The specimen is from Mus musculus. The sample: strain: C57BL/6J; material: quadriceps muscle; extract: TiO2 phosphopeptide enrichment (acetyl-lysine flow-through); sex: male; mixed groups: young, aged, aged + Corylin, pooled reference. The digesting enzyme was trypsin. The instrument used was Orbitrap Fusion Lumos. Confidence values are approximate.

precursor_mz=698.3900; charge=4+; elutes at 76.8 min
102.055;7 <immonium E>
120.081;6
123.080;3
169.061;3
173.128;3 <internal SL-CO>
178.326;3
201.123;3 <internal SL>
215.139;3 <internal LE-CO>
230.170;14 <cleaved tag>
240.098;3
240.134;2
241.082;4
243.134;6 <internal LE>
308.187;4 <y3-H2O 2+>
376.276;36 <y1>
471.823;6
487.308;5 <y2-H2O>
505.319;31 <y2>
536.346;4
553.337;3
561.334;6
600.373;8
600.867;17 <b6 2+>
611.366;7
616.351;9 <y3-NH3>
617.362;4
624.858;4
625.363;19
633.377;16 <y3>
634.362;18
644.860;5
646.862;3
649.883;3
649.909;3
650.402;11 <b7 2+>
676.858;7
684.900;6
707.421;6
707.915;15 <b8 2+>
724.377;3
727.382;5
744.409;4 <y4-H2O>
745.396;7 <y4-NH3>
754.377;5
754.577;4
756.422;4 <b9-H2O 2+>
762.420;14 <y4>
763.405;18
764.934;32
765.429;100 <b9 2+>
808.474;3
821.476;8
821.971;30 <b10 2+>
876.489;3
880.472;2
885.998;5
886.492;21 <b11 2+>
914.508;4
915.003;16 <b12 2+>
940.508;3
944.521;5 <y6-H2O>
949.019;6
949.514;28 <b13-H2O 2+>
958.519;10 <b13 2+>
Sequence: [TMT6plex]-TK[TMT6plex]LE[Methyl]QQVDDLEGSLEQEK[TMT6plex]
Confidence in the match: 80%
Alternative assignments: -